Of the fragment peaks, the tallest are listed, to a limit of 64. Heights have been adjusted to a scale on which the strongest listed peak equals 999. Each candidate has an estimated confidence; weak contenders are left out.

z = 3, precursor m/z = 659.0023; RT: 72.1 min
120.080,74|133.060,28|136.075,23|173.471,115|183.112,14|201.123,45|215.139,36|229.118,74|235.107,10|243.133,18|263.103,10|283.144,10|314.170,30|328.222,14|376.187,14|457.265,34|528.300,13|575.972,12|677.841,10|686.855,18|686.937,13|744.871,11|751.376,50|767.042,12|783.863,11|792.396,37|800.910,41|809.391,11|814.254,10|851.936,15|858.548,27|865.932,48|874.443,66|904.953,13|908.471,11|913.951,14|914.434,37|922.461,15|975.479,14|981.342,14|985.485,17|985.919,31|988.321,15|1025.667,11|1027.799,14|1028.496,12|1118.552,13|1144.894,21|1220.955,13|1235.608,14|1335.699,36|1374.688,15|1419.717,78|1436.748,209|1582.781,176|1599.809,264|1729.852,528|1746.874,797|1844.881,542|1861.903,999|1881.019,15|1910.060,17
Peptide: IDFYTSITRARFEELN
Chance of being right: 99%
PTMs: none
Molecular formula: C89H135N23O28
Theoretical neutral mass: 1973.9847 Da
Explained intensity: 79%
Cleavages seen: 8 of 15
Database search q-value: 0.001
Organism: Homo sapiens
Order not shown by the fragments: S6-E13
Labelled peaks: 120.08 imm(F), 133.06 y1, 136.08 imm(Y), 201.12 a2, 215.14 int(IT), 229.12 b2, 235.11 int(DF-CO), 243.13 int(EL), 263.10 int(DF), 376.19 b3, 792.40 b13-NH3^2, 800.91 b13^2, 1118.55 y9-NH3, 1335.70 y11, 1419.72 y12-NH3, 1436.75 y12, 1599.81 y13, 1729.85 b14, 1746.87 y14, 1844.88 y15-NH3, 1861.90 y15

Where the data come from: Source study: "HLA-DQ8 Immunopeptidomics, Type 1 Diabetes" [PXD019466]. The sample is from Homo sapiens. Sample details: material: B lymphoblastoid cells (EBV-transformed), HLA-DQ8 immunopurified peptides; extract: anti-HLA-DQ immunoaffinity, acid elution. No protease step here; the peptides were measured undigested. Instrument: Orbitrap Fusion.